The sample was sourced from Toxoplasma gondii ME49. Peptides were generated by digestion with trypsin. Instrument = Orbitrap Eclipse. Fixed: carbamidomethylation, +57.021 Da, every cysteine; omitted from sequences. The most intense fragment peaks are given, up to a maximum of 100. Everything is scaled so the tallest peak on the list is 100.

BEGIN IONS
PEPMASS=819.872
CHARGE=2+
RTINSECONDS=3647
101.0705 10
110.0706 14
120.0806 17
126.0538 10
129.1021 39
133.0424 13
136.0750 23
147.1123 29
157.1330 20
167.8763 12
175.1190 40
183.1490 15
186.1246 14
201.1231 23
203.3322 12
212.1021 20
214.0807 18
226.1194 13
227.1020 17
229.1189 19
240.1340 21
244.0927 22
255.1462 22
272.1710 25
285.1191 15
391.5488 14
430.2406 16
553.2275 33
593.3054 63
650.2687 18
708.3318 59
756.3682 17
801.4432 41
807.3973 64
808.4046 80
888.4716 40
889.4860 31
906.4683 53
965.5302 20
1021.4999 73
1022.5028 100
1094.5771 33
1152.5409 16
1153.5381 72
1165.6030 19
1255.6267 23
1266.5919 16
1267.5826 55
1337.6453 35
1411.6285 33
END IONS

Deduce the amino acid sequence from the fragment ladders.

The uncharged mass of the precursor at m/z 819.872 (2+) is 1637.729 Da.

Take water plus a proton (19.018) as the start and read the y series from the C-terminus:
y1 175.1190: +156.1012 = R
y2 272.1710: +97.0520 = P
y4 430.2406: +158.0696 = a mass that would fit A + S, or G + T
y5 593.3054: +163.0648 = Y
y6 708.3318: +115.0264 = D
y7 807.3973: +99.0655 = V
y8 906.4683: +99.0710 = V
y9 1021.4999: +115.0316 = D
y10 1152.5409: +131.0410 = M
y11 1266.5919: +114.0510 = N
Difference between MH+ and the last y ion: 372.14 = maybe W + W

Partial sequence: (372.14 Da)NMDVVDY(158.0696 Da)PR.

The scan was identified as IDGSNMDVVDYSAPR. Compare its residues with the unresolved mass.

IDGS weighs 372.164, for the gap of 372.14.
SA weighs 158.069, for the gap of 158.0696.
Total: 1637.736 Da calculated, 1637.729 Da from the precursor.

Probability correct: 0.99
Assignments: y1 175.1190 | y2 272.1710 | y4 430.2406 | y5 593.3054 | y6 708.3318 | y7 807.3973 | y8 906.4683 | y9 1021.4999 | y10 1152.5409 | y11 1266.5919 | b2 229.1189 | y2-NH3 255.1462 | a2 201.1231 | Y immonium 136.0750